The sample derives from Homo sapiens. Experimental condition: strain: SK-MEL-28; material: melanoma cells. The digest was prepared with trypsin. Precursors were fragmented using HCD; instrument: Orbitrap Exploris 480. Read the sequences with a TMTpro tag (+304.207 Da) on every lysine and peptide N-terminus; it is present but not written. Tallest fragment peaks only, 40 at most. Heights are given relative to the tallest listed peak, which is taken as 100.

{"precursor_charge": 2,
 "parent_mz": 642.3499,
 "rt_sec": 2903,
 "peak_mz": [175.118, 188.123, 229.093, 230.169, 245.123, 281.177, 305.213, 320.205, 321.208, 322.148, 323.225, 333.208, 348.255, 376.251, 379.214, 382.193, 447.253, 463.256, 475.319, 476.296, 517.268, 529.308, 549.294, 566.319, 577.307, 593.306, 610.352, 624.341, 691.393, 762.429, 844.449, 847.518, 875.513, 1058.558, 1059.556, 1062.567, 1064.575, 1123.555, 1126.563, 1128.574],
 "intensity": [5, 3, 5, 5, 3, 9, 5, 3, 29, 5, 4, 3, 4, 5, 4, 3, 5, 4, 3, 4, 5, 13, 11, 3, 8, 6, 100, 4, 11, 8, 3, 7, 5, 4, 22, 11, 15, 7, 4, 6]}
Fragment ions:
175.118  y1 +R
593.306  y5
376.251  b1 +A
475.319  b2 +V
691.393  b4 +TD
762.429  b5 +A
875.513  b6 +I
245.123  y2-NH3
529.308  y5-CH4SO
844.449  y8-CH4SO
348.255  a1
847.518  a6
610.352  p-CH4SO²⁺
305.213  cleaved tag
Candidates, best first:
- AVTDAIM[Oxidation]SR: high
Molecular formula: C47[13C]7H95N13[15N]2O18S | Calculated monoisotopic mass: 1282.6876 Da | Precursor mass error: -1.8 ppm | Share of listed intensity explained: 49% | Source protein: E3 ubiquitin-protein ligase synoviolin (SYVN1, Q86TM6) | Neutral mass: 1282.685 Da | Stretches of unproven order: T3-D4, M7-S8